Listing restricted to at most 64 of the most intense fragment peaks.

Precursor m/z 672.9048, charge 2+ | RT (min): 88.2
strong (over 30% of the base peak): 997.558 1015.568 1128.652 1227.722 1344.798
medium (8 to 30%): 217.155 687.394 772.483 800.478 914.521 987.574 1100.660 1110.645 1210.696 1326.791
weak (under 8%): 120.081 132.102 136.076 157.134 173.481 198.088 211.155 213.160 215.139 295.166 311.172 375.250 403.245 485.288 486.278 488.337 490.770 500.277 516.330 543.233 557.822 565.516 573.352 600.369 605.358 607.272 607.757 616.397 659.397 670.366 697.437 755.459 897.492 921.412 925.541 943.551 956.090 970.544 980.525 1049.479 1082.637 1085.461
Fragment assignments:
217.16	y2
403.25	b3
516.33	b4
573.35	b5
687.39	b6
800.48	b7
914.52	b8
1015.57	b9
1128.65	b10
1227.72	b11
925.54	y9-NH3
670.37	b6-NH3
897.49	b8-NH3
997.56	b9-H2O
1110.65	b10-H2O
1210.70	b11-NH3
605.36	b11-H2O^2
375.25	a3
488.34	a4
659.40	a6
772.48	a7
987.57	a9
1100.66	a10
1344.80	precursor
213.16	internal LV
215.14	internal TL
120.08	imm. F
Proposed peptide: RVFIGNLNTLVV 0.99
Modifications: none
Chemical formula: C62H105N17O16
Error: +1.9 ppm
Intensity explained: 87%
Bond coverage: 9 of 11
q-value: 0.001
Order taken from the database: R1-F3

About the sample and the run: Source species: Homo sapiens. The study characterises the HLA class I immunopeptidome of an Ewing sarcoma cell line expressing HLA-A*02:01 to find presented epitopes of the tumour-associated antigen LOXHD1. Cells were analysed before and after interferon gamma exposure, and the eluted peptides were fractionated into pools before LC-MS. Recorded for this sample: run type: fraction series; strain: SK-N-MC expressing HLA-A*02:01; material: cells; health: Ewing sarcoma; treatment: untreated; extract: HLA class I peptides (bb7.2 immunoprecipitation); fraction: 4. Protease digestion: not performed. MS used: Orbitrap Fusion.